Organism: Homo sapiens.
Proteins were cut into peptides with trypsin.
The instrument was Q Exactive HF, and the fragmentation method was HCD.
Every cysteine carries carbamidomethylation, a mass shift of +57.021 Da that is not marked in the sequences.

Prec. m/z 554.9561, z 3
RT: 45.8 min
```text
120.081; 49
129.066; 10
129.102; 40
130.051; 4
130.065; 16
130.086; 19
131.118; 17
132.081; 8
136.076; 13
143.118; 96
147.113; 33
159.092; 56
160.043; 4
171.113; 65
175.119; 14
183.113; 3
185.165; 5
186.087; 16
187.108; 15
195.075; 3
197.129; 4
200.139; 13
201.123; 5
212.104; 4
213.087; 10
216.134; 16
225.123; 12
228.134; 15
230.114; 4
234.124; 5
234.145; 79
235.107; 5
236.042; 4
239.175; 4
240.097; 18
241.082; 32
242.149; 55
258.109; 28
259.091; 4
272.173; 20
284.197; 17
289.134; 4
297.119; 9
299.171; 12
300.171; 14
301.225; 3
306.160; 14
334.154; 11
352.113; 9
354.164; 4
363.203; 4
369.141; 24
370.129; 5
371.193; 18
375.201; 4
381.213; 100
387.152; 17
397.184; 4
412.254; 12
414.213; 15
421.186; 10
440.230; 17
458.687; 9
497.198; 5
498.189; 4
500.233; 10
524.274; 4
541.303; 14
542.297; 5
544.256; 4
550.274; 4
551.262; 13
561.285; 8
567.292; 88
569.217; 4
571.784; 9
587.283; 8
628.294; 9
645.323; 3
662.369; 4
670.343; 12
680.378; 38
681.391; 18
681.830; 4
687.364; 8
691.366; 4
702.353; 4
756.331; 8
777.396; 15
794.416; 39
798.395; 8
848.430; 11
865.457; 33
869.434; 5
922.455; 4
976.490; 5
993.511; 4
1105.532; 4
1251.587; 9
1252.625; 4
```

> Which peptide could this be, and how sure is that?
AVLQEEQANLWFSK [firm, 99%]

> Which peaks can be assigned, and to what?
| m/z | ion |
|---|---|
| 381.213 | y3 |
| 143.118 | a2 |
| 567.292 | y4 |
| 234.145 | y2 |
| 171.113 | b2 |
| 159.092 | imm(W) |
| 242.149 | LQ internal |
| 120.081 | imm(F) |
| 129.102 | y1-H2O |
| 794.416 | y6 |
| 680.378 | y5 |
| 147.113 | y1 |
| 865.457 | y7 |
| 241.082 | EE-H2O internal |
| 258.109 | QE internal |
| 369.141 | QEE-H2O internal |
| 272.173 | LW-CO internal |
| 130.086 | y1-NH3 |
| 371.193 | LQE internal |
| 240.097 | QE-H2O internal |
| 284.197 | b3 |
| 387.152 | QEE internal |
| 216.134 | y2-H2O |
| 186.087 | AN internal |
| 777.396 | y6-NH3 |
| 228.134 | NL internal |
| 414.213 | NLW internal |
| 541.303 | b5 |
| 300.171 | LW internal |
| 306.160 | WF-CO internal |
| 200.139 | NL-CO internal |
| 670.343 | b6 |
| 412.254 | b4 |
| 299.171 | ANL internal |
| 848.430 | y7-NH3 |
| 334.154 | WF internal |
| 421.186 | WFS internal |
| 500.233 | LQEE internal |
| 1251.587 | y10 |
| 798.395 | b7 |
| 561.285 | NLWF internal |
| 869.434 | b8 |
| 976.490 | y8-NH3 |
| 235.107 | FS internal |
| 524.274 | b5-NH3 |
| 993.511 | y8 |
| 230.114 | QE-CO internal |
| 550.274 | y4-NH3 |
| 363.203 | y3-H2O |
| 681.830 | y11-NH3^2+ |
| 1105.532 | y9-NH3 |
| 662.369 | y5-H2O |
| 259.091 | EE internal |